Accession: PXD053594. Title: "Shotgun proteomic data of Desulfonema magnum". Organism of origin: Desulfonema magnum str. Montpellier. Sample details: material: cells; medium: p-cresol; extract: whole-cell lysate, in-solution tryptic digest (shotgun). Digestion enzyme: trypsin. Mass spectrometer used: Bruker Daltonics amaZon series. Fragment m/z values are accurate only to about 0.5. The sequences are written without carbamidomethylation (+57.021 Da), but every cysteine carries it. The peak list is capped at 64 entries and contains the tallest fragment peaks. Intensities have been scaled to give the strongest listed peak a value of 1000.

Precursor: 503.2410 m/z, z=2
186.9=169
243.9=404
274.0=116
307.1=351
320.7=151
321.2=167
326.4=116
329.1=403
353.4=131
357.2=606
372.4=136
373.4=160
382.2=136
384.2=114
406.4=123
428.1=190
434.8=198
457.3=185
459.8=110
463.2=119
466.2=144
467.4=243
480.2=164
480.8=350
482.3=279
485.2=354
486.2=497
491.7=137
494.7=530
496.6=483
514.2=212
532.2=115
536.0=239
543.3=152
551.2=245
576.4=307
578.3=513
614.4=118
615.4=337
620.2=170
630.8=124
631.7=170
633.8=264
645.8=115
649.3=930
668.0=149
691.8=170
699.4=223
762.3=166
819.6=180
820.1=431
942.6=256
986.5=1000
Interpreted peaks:
- 307.1: y2
- 406.4: y3
- 463.2: y4
- 578.3: y5
- 649.3: y6
- 762.3: y7
- 819.6: y8
- 186.9: b2
- 243.9: b3
- 357.2: b4
- 428.1: b5
- 543.3: b6
- 699.4: b8
- 494.7: precursor-H2O 2+
Candidates, best first:
1. DAGLADGVCK: secure, 99%
Theoretical neutral mass: 1004.4597 Da